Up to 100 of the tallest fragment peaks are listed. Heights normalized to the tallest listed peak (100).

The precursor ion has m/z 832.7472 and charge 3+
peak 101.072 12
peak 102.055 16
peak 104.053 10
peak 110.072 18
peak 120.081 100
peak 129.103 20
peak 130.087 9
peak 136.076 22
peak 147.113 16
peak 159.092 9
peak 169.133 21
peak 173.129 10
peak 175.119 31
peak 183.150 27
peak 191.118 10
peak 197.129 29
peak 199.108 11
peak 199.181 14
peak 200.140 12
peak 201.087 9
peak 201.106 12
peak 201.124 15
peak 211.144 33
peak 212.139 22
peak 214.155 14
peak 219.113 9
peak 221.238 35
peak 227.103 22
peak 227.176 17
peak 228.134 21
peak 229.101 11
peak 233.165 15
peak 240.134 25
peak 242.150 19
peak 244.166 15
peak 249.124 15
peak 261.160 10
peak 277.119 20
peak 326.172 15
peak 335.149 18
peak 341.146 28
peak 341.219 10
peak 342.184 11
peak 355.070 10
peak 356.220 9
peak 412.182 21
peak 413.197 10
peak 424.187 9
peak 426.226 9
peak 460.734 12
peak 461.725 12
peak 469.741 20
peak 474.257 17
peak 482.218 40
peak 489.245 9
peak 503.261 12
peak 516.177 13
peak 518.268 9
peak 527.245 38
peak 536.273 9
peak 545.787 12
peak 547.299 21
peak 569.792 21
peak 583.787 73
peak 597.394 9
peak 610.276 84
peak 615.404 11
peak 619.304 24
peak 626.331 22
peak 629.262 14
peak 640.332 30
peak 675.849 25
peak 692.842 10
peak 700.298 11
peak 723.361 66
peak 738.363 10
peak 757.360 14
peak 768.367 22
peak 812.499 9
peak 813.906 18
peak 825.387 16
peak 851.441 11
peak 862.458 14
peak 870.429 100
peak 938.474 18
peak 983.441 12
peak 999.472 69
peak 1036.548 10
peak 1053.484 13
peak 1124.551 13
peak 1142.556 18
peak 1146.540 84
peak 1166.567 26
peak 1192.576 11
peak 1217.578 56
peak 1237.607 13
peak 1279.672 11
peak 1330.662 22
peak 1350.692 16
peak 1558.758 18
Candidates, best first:
1. IPVEQFHSPMLAFEFIQFC(+57.02)R: 99%
Formula: C117H170N28O29S2; Theoretical neutral mass: 2495.2130 Da; Intensity explained: 61%; Bonds covered: 14 of 19; Organism: Homo sapiens
Fragment matches: Q immonium (101.072), E immonium (102.055), M immonium (104.053), H immonium (110.072), F immonium (120.081), internal PV-28 (169.133), y1 (175.119), a2 (183.150), internal AF-28 (191.118), internal PV (197.129), internal PM-28 (201.106), b2 (211.144), internal IQ-28 (214.155), internal AF (219.113), internal PM (229.101), internal FI-28 (233.165), internal IQ (242.150), internal FE-28 (249.124), internal FI (261.160), internal FE (277.119), internal PVE (326.172), y2 (335.149), internal PML (342.184), internal FEF (424.187), b7^2 (426.226), b8-18^2 (460.734), b8^2 (469.741), y3 (482.218), b9^2 (518.268), b10^2 (583.787), y4 (610.276), b11^2 (640.332), b12^2 (675.849), y5 (723.361), internal PVEQFH (738.363), b14^2 (813.906), b7 (851.441), y6 (870.429), b8 (938.474), y7 (999.472), y8 (1146.540), b10 (1166.567), y9 (1217.578), y10 (1330.662), b12 (1350.692), y12 (1558.758)

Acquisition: The origin of the sample is Homo sapiens. Conditions of this sample: material: bladder tissue; method: LC-MS/MS, Q Exactive HF. Peptides were generated by digestion with trypsin. Fragmented using HCD.